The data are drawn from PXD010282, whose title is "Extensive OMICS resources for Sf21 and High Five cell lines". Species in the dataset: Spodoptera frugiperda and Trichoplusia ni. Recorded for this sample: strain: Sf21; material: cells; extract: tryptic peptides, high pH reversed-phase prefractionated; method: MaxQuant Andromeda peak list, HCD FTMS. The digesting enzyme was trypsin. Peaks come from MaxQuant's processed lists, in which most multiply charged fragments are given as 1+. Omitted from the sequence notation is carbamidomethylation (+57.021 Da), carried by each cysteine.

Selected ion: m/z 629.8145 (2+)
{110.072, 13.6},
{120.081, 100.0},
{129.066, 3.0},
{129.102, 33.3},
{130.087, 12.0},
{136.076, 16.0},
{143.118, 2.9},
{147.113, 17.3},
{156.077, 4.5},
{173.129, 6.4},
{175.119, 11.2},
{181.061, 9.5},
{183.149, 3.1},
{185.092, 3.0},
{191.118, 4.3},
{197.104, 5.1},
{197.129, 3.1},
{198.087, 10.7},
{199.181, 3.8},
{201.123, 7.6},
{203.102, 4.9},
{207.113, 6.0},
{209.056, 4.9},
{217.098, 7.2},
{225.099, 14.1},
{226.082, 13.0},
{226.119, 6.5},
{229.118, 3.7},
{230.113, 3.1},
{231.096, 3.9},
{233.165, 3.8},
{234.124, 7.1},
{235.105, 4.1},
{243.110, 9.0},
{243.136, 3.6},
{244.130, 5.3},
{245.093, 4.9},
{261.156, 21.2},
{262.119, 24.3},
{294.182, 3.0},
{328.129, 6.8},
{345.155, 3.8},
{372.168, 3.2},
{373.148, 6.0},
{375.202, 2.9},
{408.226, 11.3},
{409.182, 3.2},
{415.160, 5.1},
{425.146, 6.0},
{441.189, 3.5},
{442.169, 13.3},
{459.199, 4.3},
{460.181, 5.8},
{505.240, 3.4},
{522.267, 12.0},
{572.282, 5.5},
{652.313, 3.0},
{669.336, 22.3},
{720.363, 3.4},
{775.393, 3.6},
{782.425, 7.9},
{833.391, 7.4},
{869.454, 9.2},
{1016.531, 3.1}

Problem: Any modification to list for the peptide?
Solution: Modifications to report: none.

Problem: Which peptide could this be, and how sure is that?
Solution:
- QNFSIFNFNK [99%]

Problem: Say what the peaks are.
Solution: 120.081 -> Imm-F; 129.102 -> y(1)-H2O; 262.119 -> internal NF; 669.336 -> y(5); 261.156 -> y(2); 147.113 -> y(1); 225.099 -> b(2)-H2O; 226.082 -> b(2)-NH3; 522.267 -> y(4); 130.087 -> y(1)-NH3; 408.226 -> y(3); 869.454 -> y(7); 243.110 -> b(2); 782.425 -> y(6); 201.123 -> internal SI; 833.391 -> b(7)-H2O; 234.124 -> internal NF-CO; 173.129 -> internal SI-CO; 373.148 -> b(3)-NH3; 460.181 -> b(4)-NH3; 572.282 -> b(5)-H2O; 244.130 -> y(2)-NH3; 459.199 -> b(4)-H2O; 505.240 -> y(4)-NH3; 372.168 -> b(3)-H2O; 1016.531 -> y(8); 652.313 -> y(5)-NH3; 375.202 -> internal IFN

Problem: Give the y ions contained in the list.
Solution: y1, y2, y3, y4, y5, y6, y7 and y8.

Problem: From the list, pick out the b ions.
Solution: b2.

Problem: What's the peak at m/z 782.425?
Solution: At m/z 782.425: y(6), corresponding to the last 6 residues (IFNFNK), charge 1+.

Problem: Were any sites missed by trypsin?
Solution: No missed cleavages.